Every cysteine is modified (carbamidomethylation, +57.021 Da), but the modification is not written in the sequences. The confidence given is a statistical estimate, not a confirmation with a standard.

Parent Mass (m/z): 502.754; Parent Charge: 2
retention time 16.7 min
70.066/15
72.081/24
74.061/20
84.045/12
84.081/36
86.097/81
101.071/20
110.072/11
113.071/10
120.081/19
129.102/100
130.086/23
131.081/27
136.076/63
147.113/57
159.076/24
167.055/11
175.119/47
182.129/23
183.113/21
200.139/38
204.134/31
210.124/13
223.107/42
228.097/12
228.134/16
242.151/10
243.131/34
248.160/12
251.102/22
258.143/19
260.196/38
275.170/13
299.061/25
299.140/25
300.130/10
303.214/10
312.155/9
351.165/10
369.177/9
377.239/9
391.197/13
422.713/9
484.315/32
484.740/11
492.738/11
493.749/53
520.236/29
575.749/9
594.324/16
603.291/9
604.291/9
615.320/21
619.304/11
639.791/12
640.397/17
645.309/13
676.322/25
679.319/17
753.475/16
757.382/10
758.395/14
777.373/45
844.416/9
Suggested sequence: QVTGVETDR [near certain]
Intensity explained: 28%; Backbone bonds with an ion: 6 of 8; From protein: Sarcosine dehydrogenase (A0A7M7H5V6); Species: Nasonia vitripennis; Observed mass: 1003.493 Da
Peak labels: 493.749 -> p-H2O(2+) | 175.119 -> y1 | 777.373 -> y7 | 200.139 -> a2 | 520.236 -> y4 | 676.322 -> y6 | 72.081 -> imm. V | 74.061 -> imm. T | 101.071 -> a1 | 258.143 -> int VTG | 228.134 -> b2 | 391.197 -> y3 | 210.124 -> b2-H2O | 84.045 -> imm. E-H2O | 619.304 -> y5 | 369.177 -> b4-NH3 | 312.155 -> b3-NH3

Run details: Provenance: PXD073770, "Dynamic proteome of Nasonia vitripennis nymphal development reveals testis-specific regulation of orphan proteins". Biological source: Nasonia vitripennis. Digestion: trypsin. Spectra were acquired on Q Exactive HF.